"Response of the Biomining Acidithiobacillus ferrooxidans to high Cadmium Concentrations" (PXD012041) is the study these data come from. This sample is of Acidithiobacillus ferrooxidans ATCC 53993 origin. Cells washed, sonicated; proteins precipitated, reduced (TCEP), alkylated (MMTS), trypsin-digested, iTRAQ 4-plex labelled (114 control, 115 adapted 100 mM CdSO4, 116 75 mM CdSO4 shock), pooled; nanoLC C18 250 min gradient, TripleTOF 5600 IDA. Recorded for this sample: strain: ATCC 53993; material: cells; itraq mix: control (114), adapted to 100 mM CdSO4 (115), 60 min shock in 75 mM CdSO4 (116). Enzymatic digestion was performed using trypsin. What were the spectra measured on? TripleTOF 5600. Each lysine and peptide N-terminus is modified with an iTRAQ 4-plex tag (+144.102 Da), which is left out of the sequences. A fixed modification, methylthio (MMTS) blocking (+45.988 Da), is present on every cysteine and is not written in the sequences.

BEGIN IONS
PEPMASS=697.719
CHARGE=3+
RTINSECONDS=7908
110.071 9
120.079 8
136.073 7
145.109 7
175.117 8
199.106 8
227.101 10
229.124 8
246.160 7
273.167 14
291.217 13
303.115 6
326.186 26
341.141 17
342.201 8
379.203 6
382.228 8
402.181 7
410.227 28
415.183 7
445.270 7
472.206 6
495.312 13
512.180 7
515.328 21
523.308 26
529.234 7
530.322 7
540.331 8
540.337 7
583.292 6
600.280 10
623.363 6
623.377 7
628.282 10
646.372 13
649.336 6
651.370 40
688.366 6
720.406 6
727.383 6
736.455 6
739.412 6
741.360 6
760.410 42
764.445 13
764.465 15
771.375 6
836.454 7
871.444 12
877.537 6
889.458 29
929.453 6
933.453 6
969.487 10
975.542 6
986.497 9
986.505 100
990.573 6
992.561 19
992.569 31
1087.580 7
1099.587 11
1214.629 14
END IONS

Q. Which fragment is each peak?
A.
y1 175.117
y2 246.160
y5 515.328
y6 646.372
y7 760.410
y8 889.458
y9 986.505
y10 1099.587
y11 1214.629
b1 273.167
b2 410.227
b3 523.308
b4 651.370
b4++ 326.186
b5 764.445
b6 877.537
b7 992.561
y8-H2O 871.444
y9-NH3 969.487
b7-NH3 975.542
a2 382.228
a3 495.312
a4 623.377
a5 736.455
internal-PE-CO 199.106
internal-PE 227.101
internal-PEN 341.141
internal-LLD 342.201
internal-NMGV 402.181
H immonium 110.071
tag ion 145.109

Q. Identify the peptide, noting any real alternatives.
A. QHLQLLDIPENMGVIAR
Estimated confidence: firm
Close rivals: none in contention

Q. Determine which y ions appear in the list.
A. y1, y2, y5, y6, y7, y8, y9, y10 and y11.

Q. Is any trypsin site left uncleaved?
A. No, none.

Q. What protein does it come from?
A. Ribonuclease E (rne, A0A2W1JZW1), residues 151 to 167; it is shared, with other genes numbering 1.